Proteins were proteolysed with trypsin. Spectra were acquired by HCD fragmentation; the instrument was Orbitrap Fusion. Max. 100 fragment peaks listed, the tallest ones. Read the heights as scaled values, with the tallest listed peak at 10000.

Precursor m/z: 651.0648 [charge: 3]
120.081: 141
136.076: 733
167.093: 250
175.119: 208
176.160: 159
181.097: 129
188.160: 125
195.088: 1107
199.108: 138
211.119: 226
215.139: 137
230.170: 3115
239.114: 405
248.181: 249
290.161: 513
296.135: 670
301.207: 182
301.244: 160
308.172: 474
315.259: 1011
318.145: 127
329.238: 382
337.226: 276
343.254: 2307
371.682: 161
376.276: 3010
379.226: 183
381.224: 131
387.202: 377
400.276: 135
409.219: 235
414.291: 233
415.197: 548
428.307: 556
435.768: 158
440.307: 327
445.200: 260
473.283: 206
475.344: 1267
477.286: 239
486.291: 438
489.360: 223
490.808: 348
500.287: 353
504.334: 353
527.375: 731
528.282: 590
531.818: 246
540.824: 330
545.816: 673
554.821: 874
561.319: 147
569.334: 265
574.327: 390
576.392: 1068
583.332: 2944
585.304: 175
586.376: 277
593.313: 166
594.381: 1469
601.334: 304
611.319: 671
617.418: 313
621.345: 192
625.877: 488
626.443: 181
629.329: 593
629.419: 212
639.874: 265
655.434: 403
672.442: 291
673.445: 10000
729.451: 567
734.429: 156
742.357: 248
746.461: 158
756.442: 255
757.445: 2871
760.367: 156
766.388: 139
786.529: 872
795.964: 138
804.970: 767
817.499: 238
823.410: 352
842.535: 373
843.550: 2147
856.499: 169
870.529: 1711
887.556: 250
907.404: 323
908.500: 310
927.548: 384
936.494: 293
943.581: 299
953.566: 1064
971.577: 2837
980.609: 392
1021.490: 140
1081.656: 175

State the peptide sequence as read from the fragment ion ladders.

Charge 3+ and m/z 651.0648 put the neutral mass of the precursor at 1950.173 Da.

The y ladder begins at 19.018 (water plus a proton) and is read from the C-terminus:
y1 376.276: +357.258 = K(+229.16)
y2 475.344: +99.068 = V
y3 576.392: +101.048 = T
y4 673.445: +97.053 = P
y5 786.529: +113.084 = L/I
y6 843.550: +57.021 = G
y7 980.609: +137.059 = H
y8 1081.656: +101.047 = T
Whole peptide (MH+) minus the last y ion: 869.52 = unidentified residues

In the b series, reading runs from the N-terminus and begins at a proton (1.007):
b1 343.254: +342.247 = L/I with the terminal +229.16
b2 440.307: +97.053 = P
b4 594.381: +154.074 = a mass that would fit G + P
b5 757.445: +163.064 = Y
b6 870.529: +113.084 = L/I
b7 971.577: +101.048 = T

These singly charged ions give only part of the sequence: (+229.16)-LP[gap 154.074]YLTHGLPTVK(+229.16). L stands for leucine or isoleucine, which have the same mass.

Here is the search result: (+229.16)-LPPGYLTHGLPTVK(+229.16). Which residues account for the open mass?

The gap of 154.074 is PG, calculated 154.074.
Total: 1950.171 Da calculated, 1950.173 Da from the precursor.

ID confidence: 0.99
Fragment matches:
- 136.076: immonium Y
- 167.093: internal-HG-CO
- 181.097: internal-PT-H2O
- 195.088: internal-HG
- 199.108: internal-PT
- 211.119: internal-TH-CO
- 215.139: internal-LT
- 230.170: cleaved tag
- 239.114: internal-TH
- 296.135: internal-THG
- 308.172: internal-HGL
- 315.259: a1
- 318.145: internal-PGY
- 337.226: y4^2
- 343.254: b1
- 376.276: y1
- 409.219: internal-LTHG
- 415.197: internal-PPGY
- 440.307: b2
- 475.344: y2
- 490.808: y7^2
- 528.282: internal-PPGYL
- 545.816: b8-H2O^2
- 554.821: b8^2
- 574.327: b9-H2O^2
- 576.392: y3
- 583.332: b9^2
- 594.381: b4
- 629.329: internal-PPGYLT
- 639.874: b10^2
- 655.434: y4-H2O
- 673.445: y4
- 729.451: a5
- 756.442: y12^2
- 757.445: b5
- 786.529: y5
- 795.964: y13-H2O^2
- 804.970: y13^2
- 842.535: a6
- 843.550: y6
- 870.529: b6
- 943.581: a7
- 953.566: b7-H2O
- 971.577: b7
- 980.609: y7
- 1081.656: y8